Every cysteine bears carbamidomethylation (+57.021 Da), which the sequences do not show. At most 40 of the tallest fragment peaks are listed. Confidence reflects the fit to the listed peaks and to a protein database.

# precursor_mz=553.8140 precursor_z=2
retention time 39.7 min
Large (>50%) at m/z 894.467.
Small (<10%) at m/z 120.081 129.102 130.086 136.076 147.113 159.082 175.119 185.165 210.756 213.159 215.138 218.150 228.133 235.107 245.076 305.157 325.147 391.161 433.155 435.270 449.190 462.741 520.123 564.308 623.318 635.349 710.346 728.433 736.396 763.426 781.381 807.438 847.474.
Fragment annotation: 120.081 [imm. F], 175.119 [y1], 185.165 [a2], 213.159 [b2], 305.157 [y2-NH3], 435.270 [y3], 564.308 [y4], 635.349 [y5], 736.396 [y6], 807.438 [y7], 894.467 [y8]
Leading candidate: LVSATAELFR
Reliability: very high
Could also be: n/a
Modifications: none
Formula: C50H83N13O15
Monoisotopic mass: 1105.6132 Da
Explained intensity: 71%
Backbone bonds with an ion: 7 of 9
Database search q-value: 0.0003
Protein's organism: Chlamydomonas reinhardtii
Observed mass: 1105.613 Da
Order not fixed by the main ion series: L1-V2, L8-F9

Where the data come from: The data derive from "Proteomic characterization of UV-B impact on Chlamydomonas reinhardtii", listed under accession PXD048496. Sample source (organism): Chlamydomonas reinhardtii. The sample was digested using trypsin. The mass spectrometer used for acquisition was Q Exactive HF.